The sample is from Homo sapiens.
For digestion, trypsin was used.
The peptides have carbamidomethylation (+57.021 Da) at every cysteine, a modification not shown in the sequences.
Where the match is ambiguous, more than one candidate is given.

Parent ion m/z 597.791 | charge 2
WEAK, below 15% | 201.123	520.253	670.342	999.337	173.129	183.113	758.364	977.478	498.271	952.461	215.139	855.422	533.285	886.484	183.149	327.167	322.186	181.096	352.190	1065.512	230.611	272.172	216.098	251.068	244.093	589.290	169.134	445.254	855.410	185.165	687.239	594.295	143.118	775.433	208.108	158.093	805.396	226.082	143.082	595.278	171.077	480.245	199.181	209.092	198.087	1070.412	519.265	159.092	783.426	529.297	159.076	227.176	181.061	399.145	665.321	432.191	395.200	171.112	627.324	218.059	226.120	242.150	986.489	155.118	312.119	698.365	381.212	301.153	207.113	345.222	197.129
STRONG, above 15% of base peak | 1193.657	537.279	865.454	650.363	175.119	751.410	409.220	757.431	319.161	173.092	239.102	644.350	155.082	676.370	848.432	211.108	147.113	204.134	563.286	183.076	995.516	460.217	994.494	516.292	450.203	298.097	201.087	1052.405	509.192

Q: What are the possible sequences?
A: {"EAENTLQSFR": "almost certain"}

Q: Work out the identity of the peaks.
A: {"158.093": "y1-NH3+", "173.092": "a2+", "175.119": "y1+", "183.076": "b2-H2O+", "201.087": "b2+", "312.119": "b3-H2O+", "322.186": "y2+", "409.220": "y3+", "519.265": "y4-H2O+", "520.253": "y4-NH3+", "537.279": "y4+", "650.363": "y5+", "751.410": "y6+", "848.432": "y7-NH3+", "865.454": "y7+", "977.478": "y8-NH3+", "994.494": "y8+"}

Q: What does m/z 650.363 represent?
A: The peak at m/z 650.363 is the ion y5+, which here means the last 5 residues (LQSFR), charge 1+.

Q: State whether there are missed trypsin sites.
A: Zero missed sites.

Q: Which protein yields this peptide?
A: Vimentin (VIM, P08670), residues 198 to 207.